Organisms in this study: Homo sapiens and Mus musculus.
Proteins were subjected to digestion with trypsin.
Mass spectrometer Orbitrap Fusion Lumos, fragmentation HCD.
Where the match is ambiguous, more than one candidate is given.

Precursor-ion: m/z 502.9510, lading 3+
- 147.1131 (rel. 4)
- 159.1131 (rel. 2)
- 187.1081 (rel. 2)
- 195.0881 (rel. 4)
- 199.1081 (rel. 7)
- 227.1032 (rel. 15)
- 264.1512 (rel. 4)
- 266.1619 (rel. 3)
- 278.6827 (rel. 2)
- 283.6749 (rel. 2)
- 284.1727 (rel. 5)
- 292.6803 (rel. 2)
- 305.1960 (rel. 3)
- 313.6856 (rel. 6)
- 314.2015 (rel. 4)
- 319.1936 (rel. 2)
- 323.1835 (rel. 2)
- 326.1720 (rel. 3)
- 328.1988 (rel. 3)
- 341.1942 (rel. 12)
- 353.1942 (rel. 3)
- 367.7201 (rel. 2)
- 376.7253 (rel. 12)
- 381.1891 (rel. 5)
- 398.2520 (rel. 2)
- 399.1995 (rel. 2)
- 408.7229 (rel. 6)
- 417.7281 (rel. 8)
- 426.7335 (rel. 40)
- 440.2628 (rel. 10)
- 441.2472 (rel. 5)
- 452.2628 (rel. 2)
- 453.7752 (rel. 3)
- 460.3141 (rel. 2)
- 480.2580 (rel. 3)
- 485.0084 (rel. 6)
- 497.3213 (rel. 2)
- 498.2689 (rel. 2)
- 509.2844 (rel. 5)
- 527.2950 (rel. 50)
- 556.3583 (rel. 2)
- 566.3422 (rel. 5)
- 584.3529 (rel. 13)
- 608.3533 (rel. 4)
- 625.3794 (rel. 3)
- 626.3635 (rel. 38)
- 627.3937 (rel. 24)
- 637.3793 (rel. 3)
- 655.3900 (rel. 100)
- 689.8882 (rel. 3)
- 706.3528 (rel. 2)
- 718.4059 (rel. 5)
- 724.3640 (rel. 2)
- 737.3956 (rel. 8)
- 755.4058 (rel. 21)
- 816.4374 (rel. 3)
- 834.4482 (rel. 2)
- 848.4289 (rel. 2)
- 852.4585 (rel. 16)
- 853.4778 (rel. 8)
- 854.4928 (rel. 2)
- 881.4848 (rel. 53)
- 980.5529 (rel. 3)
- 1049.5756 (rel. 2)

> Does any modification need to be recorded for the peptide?
Negative.

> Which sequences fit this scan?
AGLRVSAPEVSVGHK
Confidence: near certain

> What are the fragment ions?
147.1131 [y1], 284.1727 [y2], 341.1942 [y3], 440.2628 [y4], 527.2950 [y5], 264.1512 [y5++], 626.3635 [y6], 313.6856 [y6++], 755.4058 [y7], 852.4585 [y8], 426.7335 [y8++], 718.4059 [y14++], 398.2520 [b4], 497.3213 [b5], 584.3529 [b6], 292.6803 [b6++], 655.3900 [b7], 328.1988 [b7++], 376.7253 [b8++], 881.4848 [b9], 441.2472 [b9++], 980.5529 [b10], 266.1619 [y2-H2O], 323.1835 [y3-H2O], 509.2844 [y5-H2O], 608.3533 [y6-H2O], 737.3956 [y7-H2O], 834.4482 [y8-H2O], 417.7281 [y8-H2O++], 566.3422 [b6-H2O], 283.6749 [b6-H2O++], 637.3793 [b7-H2O], 319.1936 [b7-H2O++], 367.7201 [b8-H2O++], 1049.5756 [b11-H2O], 556.3583 [a6], 627.3937 [a7], 159.1131 [int VS-CO], 187.1081 [int VS], 195.0881 [int GH], 199.1081 [int PE-CO], 227.1032 [int PE], 326.1720 [int PEV], 381.1891 [int SVGH]

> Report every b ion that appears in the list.
b4, b5, b6, b7, b8, b9 and b10.

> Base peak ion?
That peak, m/z 655.3900, is b7: the first 7 residues (AGLRVSA), charge 1+.

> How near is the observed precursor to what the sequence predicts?
-0.2 ppm, based on a calculated m/z of 502.9511.

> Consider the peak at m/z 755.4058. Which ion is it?
The peak at m/z 755.4058 comes from y7, that is, the last 7 residues (EVSVGHK), charge 1+.